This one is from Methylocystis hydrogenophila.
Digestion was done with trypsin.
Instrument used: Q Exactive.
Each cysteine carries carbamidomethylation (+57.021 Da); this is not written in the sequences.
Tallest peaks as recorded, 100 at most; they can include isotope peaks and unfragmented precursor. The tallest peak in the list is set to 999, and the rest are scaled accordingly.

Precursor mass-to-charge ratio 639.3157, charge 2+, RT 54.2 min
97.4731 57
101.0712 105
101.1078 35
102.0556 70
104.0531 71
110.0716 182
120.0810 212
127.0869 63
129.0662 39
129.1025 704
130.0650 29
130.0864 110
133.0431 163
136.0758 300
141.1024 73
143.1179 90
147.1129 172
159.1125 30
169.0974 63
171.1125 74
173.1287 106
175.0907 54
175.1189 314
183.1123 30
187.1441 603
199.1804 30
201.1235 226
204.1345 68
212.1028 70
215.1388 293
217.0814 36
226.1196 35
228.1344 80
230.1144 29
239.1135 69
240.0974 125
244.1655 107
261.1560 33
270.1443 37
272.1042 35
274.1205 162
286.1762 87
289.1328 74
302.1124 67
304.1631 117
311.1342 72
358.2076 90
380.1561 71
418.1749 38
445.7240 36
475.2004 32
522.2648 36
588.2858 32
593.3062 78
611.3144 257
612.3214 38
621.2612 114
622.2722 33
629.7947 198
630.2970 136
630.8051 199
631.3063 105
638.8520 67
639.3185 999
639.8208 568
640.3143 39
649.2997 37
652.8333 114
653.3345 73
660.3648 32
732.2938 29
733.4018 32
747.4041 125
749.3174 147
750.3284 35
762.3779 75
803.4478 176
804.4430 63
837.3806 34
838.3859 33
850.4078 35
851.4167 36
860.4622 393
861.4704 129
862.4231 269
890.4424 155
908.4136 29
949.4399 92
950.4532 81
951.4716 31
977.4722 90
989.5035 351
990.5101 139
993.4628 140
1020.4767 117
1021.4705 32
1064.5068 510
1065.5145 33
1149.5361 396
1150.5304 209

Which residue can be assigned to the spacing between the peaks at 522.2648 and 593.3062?
The interval measures 71.0414 and matches alanine (A), residue mass 71.0371.

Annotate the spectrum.
101.11 (a1); 102.06 (immonium E); 120.08 (immonium F); 133.04 (immonium C(cam)); 175.12 (y1); 272.10 (b2-17); 289.13 (b2); 304.16 (y2); 418.17 (b3); 475.20 (b4); 522.26 (y4); 593.31 (y5); 630.81 (precursor-17^2); 631.31 (precursor-17^2 iso1); 639.32 (precursor^2); 639.82 (precursor^2 iso1); 803.45 (y7); 860.46 (y8); 861.47 (y8 iso1); 989.50 (y9); 990.51 (y9 iso1); 1149.54 (y10); 1150.53 (y10 iso1)

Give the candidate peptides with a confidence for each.
KCEGPLAAFER
P(correct): 99%

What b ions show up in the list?
b2, b3 and b4.

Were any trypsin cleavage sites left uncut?
Missed sites: 1, after K1.